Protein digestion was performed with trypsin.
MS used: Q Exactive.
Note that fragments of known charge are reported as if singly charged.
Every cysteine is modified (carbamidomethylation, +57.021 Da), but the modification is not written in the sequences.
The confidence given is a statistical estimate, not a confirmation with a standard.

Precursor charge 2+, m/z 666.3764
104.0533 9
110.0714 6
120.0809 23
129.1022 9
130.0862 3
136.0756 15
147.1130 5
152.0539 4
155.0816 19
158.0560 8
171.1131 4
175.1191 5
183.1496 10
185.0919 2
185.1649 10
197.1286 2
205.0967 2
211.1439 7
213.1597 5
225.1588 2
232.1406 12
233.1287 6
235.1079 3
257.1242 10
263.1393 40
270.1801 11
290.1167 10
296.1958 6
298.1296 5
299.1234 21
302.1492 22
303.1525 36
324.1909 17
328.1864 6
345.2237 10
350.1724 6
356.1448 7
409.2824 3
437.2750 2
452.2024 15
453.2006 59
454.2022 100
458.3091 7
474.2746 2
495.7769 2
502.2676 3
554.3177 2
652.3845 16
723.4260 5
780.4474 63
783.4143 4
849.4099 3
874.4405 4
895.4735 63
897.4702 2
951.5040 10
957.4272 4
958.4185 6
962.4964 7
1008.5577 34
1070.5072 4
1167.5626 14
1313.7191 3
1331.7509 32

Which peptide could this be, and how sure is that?
[-17.0265]-QIVIDGAGHLLGR [high]

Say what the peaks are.
mz,ion
110.0714,imm H
175.1191,y1
197.1286,a2
232.1406,y2
296.1958,a3
324.1909,b3
328.1864,int. VID
345.2237,y3
409.2824,a4
437.2750,b4
458.3091,y4
495.7769,y10-H2O^2
554.3177,y11^2
652.3845,y6
723.4260,y7
780.4474,y8
874.4405,b9
895.4735,y9
1008.5577,y10
1331.7509,parent

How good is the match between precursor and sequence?
The theoretical m/z is 666.3751, which gives an error of +1.9 ppm.